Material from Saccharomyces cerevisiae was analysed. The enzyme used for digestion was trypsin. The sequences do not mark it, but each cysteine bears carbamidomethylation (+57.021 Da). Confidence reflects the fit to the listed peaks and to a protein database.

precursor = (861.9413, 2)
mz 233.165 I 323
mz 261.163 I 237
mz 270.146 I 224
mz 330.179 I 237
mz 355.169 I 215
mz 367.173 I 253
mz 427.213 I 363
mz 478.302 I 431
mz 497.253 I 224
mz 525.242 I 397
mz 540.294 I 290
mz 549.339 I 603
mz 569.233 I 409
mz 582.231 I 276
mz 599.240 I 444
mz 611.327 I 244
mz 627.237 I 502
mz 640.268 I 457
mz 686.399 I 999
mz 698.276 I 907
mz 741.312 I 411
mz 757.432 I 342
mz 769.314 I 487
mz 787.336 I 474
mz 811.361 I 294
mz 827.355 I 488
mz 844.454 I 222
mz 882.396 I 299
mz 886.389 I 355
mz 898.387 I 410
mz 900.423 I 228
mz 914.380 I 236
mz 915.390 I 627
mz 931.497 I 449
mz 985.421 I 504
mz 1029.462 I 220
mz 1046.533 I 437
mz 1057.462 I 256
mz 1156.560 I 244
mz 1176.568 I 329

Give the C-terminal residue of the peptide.
K, that is, lysine.

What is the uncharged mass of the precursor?
1721.868 Da, found by subtracting 1.00728 from the m/z and multiplying the difference by 2.

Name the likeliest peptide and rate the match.
* FLSSLEDSSAHAAFLK | 99%

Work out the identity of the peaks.
478.302,y4
549.339,y5
686.399,y6
757.432,y7
844.454,y8
931.497,y9
1046.533,y10
261.163,b2
330.179,b3-H2O
233.165,a2
367.173,internal-SAHA

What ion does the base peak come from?
The m/z 686.399 peak is y6, meaning the last 6 residues (HAAFLK), charge 1+.

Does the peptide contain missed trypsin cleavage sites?
None present.

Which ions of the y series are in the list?
y4, y5, y6, y7, y8, y9 and y10.

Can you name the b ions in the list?
b2.